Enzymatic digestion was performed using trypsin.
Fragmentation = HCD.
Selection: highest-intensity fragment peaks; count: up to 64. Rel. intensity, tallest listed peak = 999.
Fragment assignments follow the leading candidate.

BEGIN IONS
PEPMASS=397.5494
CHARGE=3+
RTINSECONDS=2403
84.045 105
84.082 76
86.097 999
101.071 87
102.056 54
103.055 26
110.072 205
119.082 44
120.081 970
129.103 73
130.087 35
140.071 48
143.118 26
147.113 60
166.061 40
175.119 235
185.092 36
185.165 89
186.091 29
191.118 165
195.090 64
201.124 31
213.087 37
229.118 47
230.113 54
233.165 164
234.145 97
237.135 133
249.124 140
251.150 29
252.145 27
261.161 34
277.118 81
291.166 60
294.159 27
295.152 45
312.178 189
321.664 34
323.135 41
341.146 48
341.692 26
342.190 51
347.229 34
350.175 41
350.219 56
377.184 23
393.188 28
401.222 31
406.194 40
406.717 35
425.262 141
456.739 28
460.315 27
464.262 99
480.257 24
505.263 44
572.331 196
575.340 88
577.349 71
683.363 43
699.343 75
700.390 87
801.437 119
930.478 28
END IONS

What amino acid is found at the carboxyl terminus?
Arginine (R)

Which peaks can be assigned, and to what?
immonium E-H2O at 84.045, immonium L/I at 86.097, immonium Q at 101.071, immonium E at 102.056, immonium H at 110.072, immonium F at 120.081, y1 at 175.119, int(TQ) at 230.113, a2 at 233.165, int(FE-CO) at 249.124, int(IH) at 251.150, b2 at 261.161, int(FE) at 277.118, y2-NH3 at 295.152, y2 at 312.178, int(TQF) at 377.184, y6++ at 401.222, y3 at 425.262, y7-H2O++ at 456.739, y4 at 572.331, y5-NH3 at 683.363, y5 at 700.390, y6 at 801.437, y7 at 930.478

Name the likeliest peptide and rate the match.
LFETQFIHR, 0.99